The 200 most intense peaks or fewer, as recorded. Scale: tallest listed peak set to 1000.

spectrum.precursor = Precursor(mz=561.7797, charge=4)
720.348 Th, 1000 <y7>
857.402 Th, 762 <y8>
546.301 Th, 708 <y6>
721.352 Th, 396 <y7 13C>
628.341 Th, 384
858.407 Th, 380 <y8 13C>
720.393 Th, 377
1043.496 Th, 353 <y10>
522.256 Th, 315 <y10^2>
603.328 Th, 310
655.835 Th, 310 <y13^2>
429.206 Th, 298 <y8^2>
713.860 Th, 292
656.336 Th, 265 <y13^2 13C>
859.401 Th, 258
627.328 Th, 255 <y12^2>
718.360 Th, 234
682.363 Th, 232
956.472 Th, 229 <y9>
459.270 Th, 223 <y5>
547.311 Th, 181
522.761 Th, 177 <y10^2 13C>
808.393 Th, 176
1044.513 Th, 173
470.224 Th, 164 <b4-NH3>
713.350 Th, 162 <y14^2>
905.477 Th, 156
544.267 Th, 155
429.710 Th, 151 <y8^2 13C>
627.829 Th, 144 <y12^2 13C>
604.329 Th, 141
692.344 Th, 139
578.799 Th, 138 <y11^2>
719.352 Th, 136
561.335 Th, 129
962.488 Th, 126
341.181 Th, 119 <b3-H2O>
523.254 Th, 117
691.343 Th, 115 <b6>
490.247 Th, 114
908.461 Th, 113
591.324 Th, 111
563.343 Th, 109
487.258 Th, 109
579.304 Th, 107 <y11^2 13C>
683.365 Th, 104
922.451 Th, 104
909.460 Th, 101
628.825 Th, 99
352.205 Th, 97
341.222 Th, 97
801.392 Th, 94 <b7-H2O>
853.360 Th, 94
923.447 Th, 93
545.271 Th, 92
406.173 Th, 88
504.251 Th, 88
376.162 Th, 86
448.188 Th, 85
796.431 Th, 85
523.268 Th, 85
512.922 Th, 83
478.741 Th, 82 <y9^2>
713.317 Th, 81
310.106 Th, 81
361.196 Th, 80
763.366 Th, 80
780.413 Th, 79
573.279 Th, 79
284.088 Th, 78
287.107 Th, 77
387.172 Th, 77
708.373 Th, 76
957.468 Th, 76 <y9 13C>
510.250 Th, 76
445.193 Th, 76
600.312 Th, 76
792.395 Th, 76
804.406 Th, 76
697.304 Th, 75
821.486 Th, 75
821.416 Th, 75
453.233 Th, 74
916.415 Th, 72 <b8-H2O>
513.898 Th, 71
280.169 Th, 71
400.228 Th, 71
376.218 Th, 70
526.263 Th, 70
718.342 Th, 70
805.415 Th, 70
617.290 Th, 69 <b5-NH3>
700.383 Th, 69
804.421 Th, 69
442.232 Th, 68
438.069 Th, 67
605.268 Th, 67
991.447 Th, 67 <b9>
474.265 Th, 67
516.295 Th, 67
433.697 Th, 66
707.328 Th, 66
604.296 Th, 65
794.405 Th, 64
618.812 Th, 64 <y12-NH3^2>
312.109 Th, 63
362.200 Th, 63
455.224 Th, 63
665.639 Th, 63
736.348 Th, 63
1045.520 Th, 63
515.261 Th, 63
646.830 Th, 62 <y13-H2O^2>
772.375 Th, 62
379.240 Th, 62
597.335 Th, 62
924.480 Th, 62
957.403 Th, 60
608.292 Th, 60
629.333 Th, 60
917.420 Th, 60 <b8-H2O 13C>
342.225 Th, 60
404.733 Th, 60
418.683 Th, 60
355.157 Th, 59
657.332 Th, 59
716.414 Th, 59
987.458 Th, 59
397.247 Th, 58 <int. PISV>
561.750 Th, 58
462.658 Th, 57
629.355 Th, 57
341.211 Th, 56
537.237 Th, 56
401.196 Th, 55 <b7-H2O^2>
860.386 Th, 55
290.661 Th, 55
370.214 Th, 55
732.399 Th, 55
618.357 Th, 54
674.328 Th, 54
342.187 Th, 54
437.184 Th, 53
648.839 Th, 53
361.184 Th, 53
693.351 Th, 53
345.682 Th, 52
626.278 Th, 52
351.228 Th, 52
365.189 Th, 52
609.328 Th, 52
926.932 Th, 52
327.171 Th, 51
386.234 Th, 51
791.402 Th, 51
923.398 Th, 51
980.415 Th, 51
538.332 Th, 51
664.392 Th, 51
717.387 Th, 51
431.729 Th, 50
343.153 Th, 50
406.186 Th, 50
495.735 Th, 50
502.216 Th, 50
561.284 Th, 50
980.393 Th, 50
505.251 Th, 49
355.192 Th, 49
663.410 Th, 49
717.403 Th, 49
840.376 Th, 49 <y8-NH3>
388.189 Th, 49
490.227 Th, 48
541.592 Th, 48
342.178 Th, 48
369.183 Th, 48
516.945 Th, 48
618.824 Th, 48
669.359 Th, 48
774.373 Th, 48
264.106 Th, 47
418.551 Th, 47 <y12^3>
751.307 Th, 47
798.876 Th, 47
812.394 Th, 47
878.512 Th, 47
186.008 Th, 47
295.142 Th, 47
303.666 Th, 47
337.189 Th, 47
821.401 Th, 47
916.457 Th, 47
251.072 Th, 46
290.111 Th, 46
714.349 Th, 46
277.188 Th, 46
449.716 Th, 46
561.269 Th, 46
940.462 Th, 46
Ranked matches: {"TKEQFGQDGPISVHC(+71.04)SAGVGR": "99%"}
Mods: propionamide on C15; Precursor mass error: +6.4 ppm; Explained intensity: 37%; Bond coverage: 11 of 20; Residues the ladder does not order: T1-G6, A17-R21

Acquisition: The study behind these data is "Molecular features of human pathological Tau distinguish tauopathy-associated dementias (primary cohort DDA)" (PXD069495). The sample analysed here came from Homo sapiens. Sample details: material: cerebral cortex; clinical group: chronic traumatic encephalopathy; extract: sarkosyl-insoluble fraction. Enzymatic digestion was performed using trypsin. Mass spectrometer: timsTOF Pro.